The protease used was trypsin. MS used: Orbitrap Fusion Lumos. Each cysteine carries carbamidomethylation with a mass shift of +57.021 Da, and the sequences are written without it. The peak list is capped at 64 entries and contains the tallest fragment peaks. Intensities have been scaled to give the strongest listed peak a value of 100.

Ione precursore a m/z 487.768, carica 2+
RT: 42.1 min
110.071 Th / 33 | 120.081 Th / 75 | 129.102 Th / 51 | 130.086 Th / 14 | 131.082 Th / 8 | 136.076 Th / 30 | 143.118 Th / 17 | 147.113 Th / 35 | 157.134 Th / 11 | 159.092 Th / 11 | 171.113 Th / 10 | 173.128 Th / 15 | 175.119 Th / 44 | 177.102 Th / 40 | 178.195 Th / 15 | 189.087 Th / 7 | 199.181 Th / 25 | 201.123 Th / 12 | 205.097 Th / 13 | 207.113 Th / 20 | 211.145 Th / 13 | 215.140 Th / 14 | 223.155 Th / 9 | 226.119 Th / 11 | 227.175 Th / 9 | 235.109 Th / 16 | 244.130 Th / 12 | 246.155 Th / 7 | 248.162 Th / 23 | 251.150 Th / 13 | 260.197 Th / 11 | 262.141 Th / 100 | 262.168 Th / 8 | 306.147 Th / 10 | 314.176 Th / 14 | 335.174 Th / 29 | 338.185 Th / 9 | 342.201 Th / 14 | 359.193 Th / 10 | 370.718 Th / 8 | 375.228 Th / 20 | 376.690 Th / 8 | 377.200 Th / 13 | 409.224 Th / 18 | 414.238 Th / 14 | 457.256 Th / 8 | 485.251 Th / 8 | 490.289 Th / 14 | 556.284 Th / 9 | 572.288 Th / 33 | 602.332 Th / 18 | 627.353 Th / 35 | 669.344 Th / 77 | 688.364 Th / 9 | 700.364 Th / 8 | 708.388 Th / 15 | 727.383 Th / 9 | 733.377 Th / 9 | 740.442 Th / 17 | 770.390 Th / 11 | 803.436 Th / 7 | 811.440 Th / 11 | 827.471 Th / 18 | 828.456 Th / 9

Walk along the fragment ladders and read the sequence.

Taking the precursor at m/z 487.768 with its charge of 2+, we get a neutral mass of 973.521 Da.

y series, C-terminal end first, starting from the mass of water plus a proton (19.018):
y1 147.113: +128.095 = K
y2 248.162: +101.049 = T
y3 377.200: +129.038 = E
y4 490.289: +113.089 = L/I
y5 627.353: +137.064 = H
y6 740.442: +113.089 = L/I
y7 827.471: +87.029 = S
Taking the last y ion from MH+ leaves 147.06 = F

For the b series, read from the N-terminus and start from a proton (1.007):
b2 235.109: +234.102 = tentatively A + Y, or F + S, or H + P, order unknown
b4 485.251: +250.142 = tentatively H + L/I, order unknown
b6 727.383: +242.132 = tentatively E + L/I, or K + N, order unknown
Final b -> MH+ less water: 229.14 = tentatively K + T, order unknown

Sequence matched: FSIHIETK (theoretical mass 973.523 Da). Note that the steps do not separate L from I.

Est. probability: 99%
Assigned peaks: y1 +K = 147.11 | y2 +T = 248.16 | y3 +E = 377.20 | y4 +I = 490.29 | y5 +H = 627.35 | y5++ = 314.18 | y6 +I = 740.44 | y6++ = 370.72 | y7 +S = 827.47 | y7++ = 414.24 | b2 +FS = 235.11 | b4 +IH = 485.25 | b6 +IE = 727.38 | y1-H2O = 129.10 | y1-NH3 = 130.09 | y3-H2O = 359.19 | a2 = 207.11 | a4 = 457.26 | internal SIH = 338.19 | imm(H) = 110.07 | imm(F) = 120.08